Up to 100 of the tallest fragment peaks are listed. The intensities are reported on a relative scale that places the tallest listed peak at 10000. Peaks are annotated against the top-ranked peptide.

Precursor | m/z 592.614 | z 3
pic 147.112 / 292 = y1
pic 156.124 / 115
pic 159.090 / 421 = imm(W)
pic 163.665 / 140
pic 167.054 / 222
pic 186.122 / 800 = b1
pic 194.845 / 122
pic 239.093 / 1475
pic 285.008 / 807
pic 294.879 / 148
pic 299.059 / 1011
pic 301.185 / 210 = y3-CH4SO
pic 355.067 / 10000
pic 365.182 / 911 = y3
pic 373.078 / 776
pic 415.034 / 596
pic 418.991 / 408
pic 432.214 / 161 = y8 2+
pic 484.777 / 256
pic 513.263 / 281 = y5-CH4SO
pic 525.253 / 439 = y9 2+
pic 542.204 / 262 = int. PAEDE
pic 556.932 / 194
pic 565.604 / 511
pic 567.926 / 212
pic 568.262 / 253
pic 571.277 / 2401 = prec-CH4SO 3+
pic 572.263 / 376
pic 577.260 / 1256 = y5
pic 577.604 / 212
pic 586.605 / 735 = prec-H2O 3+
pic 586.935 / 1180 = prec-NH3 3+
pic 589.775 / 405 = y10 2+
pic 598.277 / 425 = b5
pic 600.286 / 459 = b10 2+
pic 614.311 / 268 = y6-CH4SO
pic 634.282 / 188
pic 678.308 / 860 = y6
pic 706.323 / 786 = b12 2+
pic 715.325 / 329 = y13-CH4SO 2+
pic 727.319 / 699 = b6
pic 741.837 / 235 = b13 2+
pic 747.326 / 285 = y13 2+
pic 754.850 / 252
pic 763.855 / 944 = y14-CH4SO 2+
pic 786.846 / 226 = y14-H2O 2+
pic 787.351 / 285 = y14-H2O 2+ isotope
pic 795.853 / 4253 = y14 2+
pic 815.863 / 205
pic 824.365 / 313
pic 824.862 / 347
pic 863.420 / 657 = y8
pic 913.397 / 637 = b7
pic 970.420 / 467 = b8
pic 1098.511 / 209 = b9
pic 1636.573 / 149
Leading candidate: (cam)-KPAEDEWGKTPDAM(ox)K
Confidence: tentative
Lower-ranked matches: K(cam)PAEDEWGKTPDAM(ox)K - tentative
Same sequence; the site is what is uncertain.
Source protein: Ferritin light chain (FTL, P02792)
Position in protein: 84-98
Precursor neutral mass: 1774.820 Da

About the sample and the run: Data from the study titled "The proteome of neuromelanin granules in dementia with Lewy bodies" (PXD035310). Taxon: Homo sapiens. Protease for the digest: trypsin. For these measurements the instrument was Orbitrap Fusion Lumos and fragmentation was done by HCD.